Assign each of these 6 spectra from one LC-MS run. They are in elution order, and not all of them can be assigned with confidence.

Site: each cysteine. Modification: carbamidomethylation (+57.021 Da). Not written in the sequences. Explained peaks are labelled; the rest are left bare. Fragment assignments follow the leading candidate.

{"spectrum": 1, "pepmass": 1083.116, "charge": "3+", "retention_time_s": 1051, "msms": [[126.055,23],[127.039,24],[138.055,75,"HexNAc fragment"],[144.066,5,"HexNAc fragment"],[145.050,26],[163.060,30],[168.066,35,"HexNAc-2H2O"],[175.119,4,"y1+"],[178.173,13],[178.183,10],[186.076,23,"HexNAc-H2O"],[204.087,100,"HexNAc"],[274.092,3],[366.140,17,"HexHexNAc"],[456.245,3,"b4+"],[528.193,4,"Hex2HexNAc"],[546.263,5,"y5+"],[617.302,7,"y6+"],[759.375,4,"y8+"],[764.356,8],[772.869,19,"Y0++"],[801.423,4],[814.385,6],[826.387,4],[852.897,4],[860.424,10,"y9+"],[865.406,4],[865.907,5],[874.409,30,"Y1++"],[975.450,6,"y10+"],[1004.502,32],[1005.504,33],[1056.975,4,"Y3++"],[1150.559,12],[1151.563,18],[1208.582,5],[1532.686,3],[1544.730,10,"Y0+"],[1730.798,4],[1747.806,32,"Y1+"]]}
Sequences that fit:
1) TPEKN(HexNAc2Hex8)DTAAAGQGER (confidence 0.90)

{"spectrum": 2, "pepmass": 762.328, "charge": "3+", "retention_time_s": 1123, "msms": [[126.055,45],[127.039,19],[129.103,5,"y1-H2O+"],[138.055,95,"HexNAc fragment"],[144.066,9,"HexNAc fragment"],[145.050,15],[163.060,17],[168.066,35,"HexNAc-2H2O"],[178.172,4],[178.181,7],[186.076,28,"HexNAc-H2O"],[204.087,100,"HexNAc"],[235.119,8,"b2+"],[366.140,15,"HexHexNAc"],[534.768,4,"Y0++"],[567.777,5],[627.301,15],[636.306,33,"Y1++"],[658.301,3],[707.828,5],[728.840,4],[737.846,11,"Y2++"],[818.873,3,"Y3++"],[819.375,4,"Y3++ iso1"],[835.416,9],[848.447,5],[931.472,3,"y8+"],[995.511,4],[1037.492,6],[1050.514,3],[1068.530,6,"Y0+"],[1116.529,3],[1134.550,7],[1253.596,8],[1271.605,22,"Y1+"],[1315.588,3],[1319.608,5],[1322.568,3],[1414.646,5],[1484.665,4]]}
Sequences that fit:
1) HPNCVNVTK carrying about 1216 Da of N-glycan of unsettled composition (confidence 0.90)

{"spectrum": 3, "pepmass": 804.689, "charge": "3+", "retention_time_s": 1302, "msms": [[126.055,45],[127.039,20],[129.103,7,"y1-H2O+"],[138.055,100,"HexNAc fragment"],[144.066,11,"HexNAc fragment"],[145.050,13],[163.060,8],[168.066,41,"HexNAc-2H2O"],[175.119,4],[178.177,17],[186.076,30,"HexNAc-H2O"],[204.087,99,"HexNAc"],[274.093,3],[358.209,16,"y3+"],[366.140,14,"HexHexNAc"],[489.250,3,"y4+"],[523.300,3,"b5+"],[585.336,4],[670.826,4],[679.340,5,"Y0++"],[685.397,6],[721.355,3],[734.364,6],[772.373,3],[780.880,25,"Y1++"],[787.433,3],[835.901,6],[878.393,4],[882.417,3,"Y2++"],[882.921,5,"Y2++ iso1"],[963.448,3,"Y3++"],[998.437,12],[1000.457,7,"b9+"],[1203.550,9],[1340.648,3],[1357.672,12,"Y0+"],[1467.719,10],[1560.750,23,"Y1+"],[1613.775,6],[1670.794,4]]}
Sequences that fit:
1) KSVAHN(HexNAc2Hex4)MTMPNK (confidence 0.90)

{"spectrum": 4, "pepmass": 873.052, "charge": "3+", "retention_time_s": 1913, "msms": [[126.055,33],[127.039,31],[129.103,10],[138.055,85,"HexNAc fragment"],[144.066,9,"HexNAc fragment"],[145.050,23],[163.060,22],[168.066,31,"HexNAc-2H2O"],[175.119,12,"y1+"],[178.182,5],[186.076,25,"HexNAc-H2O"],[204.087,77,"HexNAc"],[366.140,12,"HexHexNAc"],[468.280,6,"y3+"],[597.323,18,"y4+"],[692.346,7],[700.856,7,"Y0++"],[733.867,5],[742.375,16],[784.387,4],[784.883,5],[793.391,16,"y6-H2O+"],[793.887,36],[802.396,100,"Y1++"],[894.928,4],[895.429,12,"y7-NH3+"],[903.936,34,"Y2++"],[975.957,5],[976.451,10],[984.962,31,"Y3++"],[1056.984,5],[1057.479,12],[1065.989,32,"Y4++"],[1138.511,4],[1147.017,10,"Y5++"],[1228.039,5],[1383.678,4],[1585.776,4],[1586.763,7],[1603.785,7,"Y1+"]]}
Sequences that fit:
1) QVN(HexNAc2Hex5)FTVDEHRR (confidence 0.90)

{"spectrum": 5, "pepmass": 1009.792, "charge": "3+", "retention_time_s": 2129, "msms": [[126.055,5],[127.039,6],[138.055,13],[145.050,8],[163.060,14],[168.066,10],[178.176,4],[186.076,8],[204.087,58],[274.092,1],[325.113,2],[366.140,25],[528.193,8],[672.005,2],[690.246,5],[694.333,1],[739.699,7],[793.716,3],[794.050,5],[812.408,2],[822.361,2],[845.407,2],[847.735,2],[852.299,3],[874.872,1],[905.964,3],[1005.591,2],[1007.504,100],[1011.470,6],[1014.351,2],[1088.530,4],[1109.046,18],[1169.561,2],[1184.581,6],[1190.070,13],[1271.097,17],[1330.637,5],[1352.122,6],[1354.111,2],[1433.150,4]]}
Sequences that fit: no peptide assigned

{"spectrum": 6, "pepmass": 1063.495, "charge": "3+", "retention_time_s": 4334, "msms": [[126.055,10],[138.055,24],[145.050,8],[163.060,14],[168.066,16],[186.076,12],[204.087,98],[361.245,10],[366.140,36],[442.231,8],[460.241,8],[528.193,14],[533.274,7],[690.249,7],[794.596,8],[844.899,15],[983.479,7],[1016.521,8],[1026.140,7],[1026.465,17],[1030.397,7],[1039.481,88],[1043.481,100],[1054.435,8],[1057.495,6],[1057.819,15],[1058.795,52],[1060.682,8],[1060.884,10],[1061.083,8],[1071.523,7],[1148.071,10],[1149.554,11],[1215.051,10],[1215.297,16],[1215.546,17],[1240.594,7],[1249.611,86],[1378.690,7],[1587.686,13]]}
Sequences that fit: no reliable match

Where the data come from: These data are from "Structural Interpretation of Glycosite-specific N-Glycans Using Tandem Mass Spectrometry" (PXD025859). The sample: organism: Mus musculus; material: brain; treatment: untreated; extract: MAX glycopeptide enrichment. The digestion used trypsin. Mass spectrometer Orbitrap Fusion Lumos, fragmentation HCD.